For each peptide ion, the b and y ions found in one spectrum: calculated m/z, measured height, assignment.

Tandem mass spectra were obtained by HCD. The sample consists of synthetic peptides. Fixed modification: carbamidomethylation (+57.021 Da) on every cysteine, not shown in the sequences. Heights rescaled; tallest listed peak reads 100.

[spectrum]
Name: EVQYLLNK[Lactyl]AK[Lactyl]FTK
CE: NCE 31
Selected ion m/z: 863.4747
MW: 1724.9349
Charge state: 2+
Mass | Height | ion
:-: | :-: | :-:
357.18 | 100 | b3
980.54 | 96 | y7
1093.63 | 77 | y8
666.38 | 68 | y5
1206.71 | 56 | y9
595.34 | 53 | y4
1369.77 | 41 | y10
395.23 | 41 | y3
147.11 | 39 | y1
520.24 | 36 | b4
866.50 | 34 | y6
248.16 | 31 | y2
229.12 | 24 | b2
633.32 | 15 | b5
1060.57 | 8 | b8
749.42 | 7 | y11++
603.86 | 4 | y9++
746.41 | 3 | b6
1497.83 | 3 | y11
790.42 | 3 | b12++
433.75 | 2 | y6++
860.45 | 1 | b7

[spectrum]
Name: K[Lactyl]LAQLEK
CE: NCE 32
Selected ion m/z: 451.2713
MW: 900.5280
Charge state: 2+
Mass | Height | ion
:-: | :-: | :-:
588.34 | 100 | y5
147.11 | 35 | y1
701.42 | 30 | y6
314.21 | 18 | b2
276.16 | 15 | y2
389.24 | 13 | y3
385.24 | 10 | b3
513.30 | 8 | b4
517.30 | 6 | y4
626.39 | 4 | b5
755.43 | 3 | b6
378.22 | 1 | b6++

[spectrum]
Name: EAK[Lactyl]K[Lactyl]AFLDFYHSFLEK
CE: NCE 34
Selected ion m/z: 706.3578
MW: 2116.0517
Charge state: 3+
Mass | Height | ion
:-: | :-: | :-:
1185.56 | 100 | y9
760.40 | 92 | y6
623.34 | 74 | y5
147.11 | 71 | y1
923.46 | 55 | y7
401.20 | 55 | b3
1298.64 | 40 | y10
593.28 | 40 | y9++
1070.53 | 37 | y8
276.16 | 35 | y2
649.82 | 35 | y10++
758.88 | 31 | y12++
1445.71 | 30 | y11
536.31 | 26 | y4
389.24 | 22 | y3
1516.75 | 17 | y12
723.36 | 15 | y11++
380.70 | 15 | y6++
201.09 | 14 | b2
535.77 | 12 | y8++

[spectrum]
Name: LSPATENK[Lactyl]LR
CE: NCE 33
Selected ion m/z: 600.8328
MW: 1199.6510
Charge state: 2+
Mass | Height | ion
:-: | :-: | :-:
500.77 | 100 | y8++
832.45 | 97 | y6
903.49 | 64 | y7
1000.54 | 55 | y8
731.40 | 28 | y5
602.36 | 24 | y4
175.12 | 13 | y1
201.12 | 10 | b2
288.20 | 7 | y2
544.29 | 6 | y9++
488.32 | 6 | y3
1087.57 | 5 | y9
416.73 | 3 | y6++
713.35 | 2 | b7
913.46 | 1 | b8
452.25 | 1 | y7++
599.30 | 1 | b6
369.21 | 1 | b4
298.18 | 1 | b3
470.26 | 1 | b5
457.23 | 1 | b8++
366.21 | 1 | y5++

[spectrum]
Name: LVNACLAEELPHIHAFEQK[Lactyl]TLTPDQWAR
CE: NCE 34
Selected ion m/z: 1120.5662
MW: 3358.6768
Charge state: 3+
Mass | Height | ion
:-: | :-: | :-:
560.29 | 100 | y4
772.37 | 67 | y6
327.20 | 58 | b3
1087.55 | 44 | y9
1899.93 | 35 | y15
213.16 | 34 | b2
1124.07 | 33 | y18++
873.42 | 33 | y7
175.12 | 31 | y1
1762.88 | 30 | y14
986.51 | 25 | y8
1544.77 | 23 | y12
1691.84 | 23 | y13
398.24 | 19 | b4
1287.67 | 19 | y10
1415.73 | 18 | y11
950.47 | 14 | y15++
1574.27 | 13 | y26++
432.24 | 10 | y3
1345.17 | 9 | y22++
1401.71 | 9 | y23++
246.16 | 8 | y2
1007.01 | 7 | y16++
1309.65 | 6 | y21++
1075.54 | 6 | y17++
1180.61 | 5 | y19++
675.32 | 5 | y5

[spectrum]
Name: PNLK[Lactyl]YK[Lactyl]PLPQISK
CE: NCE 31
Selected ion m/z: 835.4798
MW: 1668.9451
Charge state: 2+
Mass | Height | ion
:-: | :-: | :-:
572.34 | 100 | y5
782.48 | 95 | y7
212.10 | 88 | b2
147.11 | 66 | y1
325.19 | 59 | b3
525.30 | 52 | b4
1145.66 | 34 | y9
688.37 | 31 | b5
982.59 | 24 | y8
234.14 | 24 | y2
888.48 | 23 | b6
573.33 | 20 | y9++
1345.77 | 17 | y10
347.23 | 15 | y3
1458.86 | 12 | y11
1098.62 | 10 | b8
685.42 | 8 | y6
493.27 | 7 | b7++
1323.73 | 7 | b10
549.81 | 2 | b8++
762.43 | 2 | b12++
985.54 | 2 | b7
444.74 | 1 | b6++
491.80 | 1 | y8++
1572.90 | 1 | y12

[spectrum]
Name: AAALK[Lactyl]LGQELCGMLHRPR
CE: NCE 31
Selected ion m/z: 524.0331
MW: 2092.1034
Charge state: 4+
Mass | Height | ion
:-: | :-: | :-:
143.08 | 100 | b2
214.12 | 69 | b3
527.32 | 52 | b5
283.17 | 47 | y4++
327.20 | 45 | b4
272.17 | 45 | y2
433.74 | 44 | y7++
264.16 | 36 | b5++
727.36 | 22 | y12++
565.33 | 10 | y4
640.40 | 9 | b6
866.48 | 6 | y7
349.22 | 6 | b7++
954.53 | 6 | b9
339.71 | 5 | y5++
825.48 | 4 | b8
640.34 | 4 | b17+++
413.25 | 4 | b8++
477.77 | 3 | b9++
405.23 | 2 | y6++
534.31 | 2 | b10++
485.24 | 2 | y12+++
570.30 | 2 | y9++
642.83 | 1 | b12++
976.02 | 1 | y16++

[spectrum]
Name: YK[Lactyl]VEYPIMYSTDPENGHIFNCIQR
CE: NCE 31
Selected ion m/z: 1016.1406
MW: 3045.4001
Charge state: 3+
Mass | Height | ion
:-: | :-: | :-:
364.19 | 100 | b2
463.26 | 39 | b3
592.30 | 33 | b4
175.12 | 33 | y1
1259.60 | 15 | b9
894.91 | 14 | b14++
630.30 | 12 | b9++
755.36 | 12 | b5
303.18 | 10 | y2
1788.80 | 8 | b14
1372.62 | 6 | b22++
1228.06 | 4 | y20++
483.25 | 4 | b7++
1144.57 | 4 | y9
629.81 | 3 | y10++
1442.18 | 3 | y23++
837.40 | 3 | y6
1096.54 | 3 | b8
1146.53 | 3 | y19++
1484.71 | 2 | y12
1599.73 | 2 | y13
475.75 | 2 | y7++
781.86 | 2 | b12++
950.49 | 2 | y7
1316.08 | 1 | b21++
288.65 | 1 | y4++
1387.65 | 1 | y11
416.26 | 1 | y3
1787.81 | 1 | y15

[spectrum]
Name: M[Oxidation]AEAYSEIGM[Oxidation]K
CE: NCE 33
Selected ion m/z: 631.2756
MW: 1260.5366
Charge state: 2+
Mass | Height | ion
:-: | :-: | :-:
219.08 | 100 | b2
348.12 | 74 | b3
914.43 | 59 | y8
680.33 | 50 | y6
351.17 | 49 | y3
843.39 | 46 | y7
1043.47 | 44 | y9
147.11 | 33 | y1
464.25 | 25 | y4
419.16 | 18 | b4
1114.51 | 15 | y10
294.15 | 13 | y2
593.30 | 10 | y5
582.22 | 4 | b5
557.76 | 4 | y10++

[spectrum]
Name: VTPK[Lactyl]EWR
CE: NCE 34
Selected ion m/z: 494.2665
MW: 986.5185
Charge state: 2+
Mass | Height | ion
:-: | :-: | :-:
787.41 | 100 | y5
394.21 | 84 | y5++
690.36 | 24 | y4
361.20 | 17 | y2
201.12 | 16 | b2
175.12 | 14 | y1
490.24 | 14 | y3
298.18 | 8 | b3
888.46 | 4 | y6
444.73 | 3 | y6++
345.68 | 1 | y4++